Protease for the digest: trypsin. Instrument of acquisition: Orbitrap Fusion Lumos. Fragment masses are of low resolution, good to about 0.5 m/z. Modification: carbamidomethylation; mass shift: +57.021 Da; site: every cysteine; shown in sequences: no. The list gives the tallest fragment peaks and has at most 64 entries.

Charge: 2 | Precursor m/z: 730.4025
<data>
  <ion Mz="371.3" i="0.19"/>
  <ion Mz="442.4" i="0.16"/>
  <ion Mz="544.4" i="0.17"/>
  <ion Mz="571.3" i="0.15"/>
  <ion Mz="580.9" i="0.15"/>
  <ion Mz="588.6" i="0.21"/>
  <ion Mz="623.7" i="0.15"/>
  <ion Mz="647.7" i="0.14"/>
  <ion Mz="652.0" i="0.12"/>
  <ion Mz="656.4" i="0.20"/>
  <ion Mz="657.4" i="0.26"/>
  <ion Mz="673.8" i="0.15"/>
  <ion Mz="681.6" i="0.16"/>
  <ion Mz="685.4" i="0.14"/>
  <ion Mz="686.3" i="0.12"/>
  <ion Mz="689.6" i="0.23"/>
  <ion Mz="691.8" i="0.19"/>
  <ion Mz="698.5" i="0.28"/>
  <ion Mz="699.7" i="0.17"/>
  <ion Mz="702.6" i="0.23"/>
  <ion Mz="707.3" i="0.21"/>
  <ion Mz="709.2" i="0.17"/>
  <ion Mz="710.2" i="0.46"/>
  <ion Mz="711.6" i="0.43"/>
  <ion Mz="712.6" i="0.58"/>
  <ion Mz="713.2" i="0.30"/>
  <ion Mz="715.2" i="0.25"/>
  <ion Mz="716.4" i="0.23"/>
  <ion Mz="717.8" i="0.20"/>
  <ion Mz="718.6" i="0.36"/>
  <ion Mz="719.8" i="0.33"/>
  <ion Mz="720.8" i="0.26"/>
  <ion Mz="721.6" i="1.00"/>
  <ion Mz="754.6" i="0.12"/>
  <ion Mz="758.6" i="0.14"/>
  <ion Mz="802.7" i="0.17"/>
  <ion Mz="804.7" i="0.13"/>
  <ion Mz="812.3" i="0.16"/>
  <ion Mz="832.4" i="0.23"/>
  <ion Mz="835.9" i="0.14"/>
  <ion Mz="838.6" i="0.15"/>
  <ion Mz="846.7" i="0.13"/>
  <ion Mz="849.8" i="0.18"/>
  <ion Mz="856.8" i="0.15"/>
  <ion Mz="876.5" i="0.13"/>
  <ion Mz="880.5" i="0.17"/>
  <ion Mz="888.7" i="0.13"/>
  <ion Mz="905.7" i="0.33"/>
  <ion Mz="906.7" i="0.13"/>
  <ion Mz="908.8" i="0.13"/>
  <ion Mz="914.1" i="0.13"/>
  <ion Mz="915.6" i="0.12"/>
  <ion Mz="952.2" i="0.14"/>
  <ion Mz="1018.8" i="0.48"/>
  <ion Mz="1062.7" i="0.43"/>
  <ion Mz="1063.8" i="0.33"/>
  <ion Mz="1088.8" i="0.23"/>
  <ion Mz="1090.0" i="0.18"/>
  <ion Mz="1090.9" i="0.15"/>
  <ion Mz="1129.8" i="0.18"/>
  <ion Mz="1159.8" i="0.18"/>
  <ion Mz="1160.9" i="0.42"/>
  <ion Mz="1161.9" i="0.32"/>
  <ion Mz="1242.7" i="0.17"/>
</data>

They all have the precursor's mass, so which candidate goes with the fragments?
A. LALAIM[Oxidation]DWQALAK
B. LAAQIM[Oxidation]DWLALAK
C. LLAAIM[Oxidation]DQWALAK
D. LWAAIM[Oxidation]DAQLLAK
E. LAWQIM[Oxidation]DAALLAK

LWAAIM[Oxidation]DAQLLAK, option D. The b and y ion matches total 4 for A, 3 for B, 5 for C, 13 for D and 5 for E.

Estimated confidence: 99%
Annotated peaks: 371.3 b3 | 442.4 b4 | 702.6 b6 | 721.6 p-H2O²⁺ | 758.6 y7 | 888.7 b8 | 905.7 y8 | 906.7 y8 13C | 1018.8 y9 | 1129.8 b10 | 1160.9 y11 | 1161.9 y11 13C | 1242.7 b11